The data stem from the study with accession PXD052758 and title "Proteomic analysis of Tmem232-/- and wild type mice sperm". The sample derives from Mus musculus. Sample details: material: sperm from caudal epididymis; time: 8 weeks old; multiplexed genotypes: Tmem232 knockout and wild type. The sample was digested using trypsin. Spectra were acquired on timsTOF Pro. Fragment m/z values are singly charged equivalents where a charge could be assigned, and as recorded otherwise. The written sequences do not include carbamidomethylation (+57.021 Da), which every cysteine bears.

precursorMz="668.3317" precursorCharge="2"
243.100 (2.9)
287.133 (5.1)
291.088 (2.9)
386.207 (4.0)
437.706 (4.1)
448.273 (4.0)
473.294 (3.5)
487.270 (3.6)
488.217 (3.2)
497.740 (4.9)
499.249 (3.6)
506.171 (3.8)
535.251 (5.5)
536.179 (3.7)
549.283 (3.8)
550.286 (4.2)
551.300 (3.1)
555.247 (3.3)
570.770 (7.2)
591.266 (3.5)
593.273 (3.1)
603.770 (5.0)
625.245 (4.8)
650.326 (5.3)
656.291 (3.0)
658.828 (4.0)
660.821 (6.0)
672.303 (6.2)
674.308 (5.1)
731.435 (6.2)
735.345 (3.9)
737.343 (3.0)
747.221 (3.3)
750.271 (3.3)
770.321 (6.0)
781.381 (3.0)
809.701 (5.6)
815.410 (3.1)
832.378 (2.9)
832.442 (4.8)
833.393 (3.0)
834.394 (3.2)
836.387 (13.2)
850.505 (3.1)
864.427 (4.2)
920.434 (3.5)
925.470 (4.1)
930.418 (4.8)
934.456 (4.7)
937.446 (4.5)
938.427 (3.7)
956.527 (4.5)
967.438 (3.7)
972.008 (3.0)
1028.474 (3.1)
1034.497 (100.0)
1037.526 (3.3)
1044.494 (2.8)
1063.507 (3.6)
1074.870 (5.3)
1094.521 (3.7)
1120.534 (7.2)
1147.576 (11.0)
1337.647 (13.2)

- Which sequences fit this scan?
  STLPTGETSVDTK
Certainty: 0.99

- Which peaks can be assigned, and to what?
  1034.497 y10, 836.387 y8, 1147.576 y11, 650.326 y6, 937.446 y9, 549.283 y5, 920.434 y9-NH3

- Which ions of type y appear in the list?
  y5, y6, y8, y9, y10 and y11.

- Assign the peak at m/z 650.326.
  m/z 650.326 is assigned as y6, that is, the last 6 residues (TSVDTK), charge 1+.